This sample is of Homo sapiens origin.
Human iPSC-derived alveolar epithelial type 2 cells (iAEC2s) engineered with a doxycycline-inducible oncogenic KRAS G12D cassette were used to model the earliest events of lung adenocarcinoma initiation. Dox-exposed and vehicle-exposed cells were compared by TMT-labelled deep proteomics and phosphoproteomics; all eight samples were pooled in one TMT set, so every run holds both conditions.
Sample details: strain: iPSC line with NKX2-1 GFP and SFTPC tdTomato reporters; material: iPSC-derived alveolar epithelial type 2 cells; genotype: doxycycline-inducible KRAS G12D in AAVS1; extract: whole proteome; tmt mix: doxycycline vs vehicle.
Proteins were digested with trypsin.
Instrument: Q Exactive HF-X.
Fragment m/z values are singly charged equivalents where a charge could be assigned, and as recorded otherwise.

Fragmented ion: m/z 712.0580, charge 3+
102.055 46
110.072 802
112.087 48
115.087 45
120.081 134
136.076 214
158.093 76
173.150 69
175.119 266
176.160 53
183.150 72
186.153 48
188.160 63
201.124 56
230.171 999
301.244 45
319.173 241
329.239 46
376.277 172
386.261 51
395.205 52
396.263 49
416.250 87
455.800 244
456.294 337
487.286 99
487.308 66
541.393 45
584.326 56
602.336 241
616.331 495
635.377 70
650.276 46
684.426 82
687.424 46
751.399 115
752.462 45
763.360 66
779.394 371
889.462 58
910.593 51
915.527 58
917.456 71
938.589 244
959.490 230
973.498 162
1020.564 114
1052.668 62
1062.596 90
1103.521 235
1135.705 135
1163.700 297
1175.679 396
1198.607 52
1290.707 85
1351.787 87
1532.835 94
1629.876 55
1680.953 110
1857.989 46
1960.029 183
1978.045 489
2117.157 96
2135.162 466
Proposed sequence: EK[TMT6plex]DLEDLFYK[TMT6plex]YGR 99%
Mods: a TMT 6/10/11-plex tag on K2 and a TMT 6/10/11-plex tag on K10
Molecular formula: C93[13C]8H154N20[15N]2O28
Monoisotopic mass: 2133.1512 Da
Cleavages seen: 9 of 12
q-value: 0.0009
Species: Homo sapiens
Stretches of unproven order: E1-K2, L4-E5, Y11-G12
Labelled peaks: a(1) (102.055), immonium R-NH3 (112.087), immonium F (120.081), immonium Y (136.076), y(1)-NH3 (158.093), y(1) (175.119), whole tag (230.171), y(3) (395.205), b(2) (487.308), b(3)-H2O (584.326), b(3) (602.336), y(4) (752.462), y(5) (915.527), b(6) (959.490), y(6) (1062.596), y(7) (1175.679), y(8) (1290.707), y(10) (1532.835)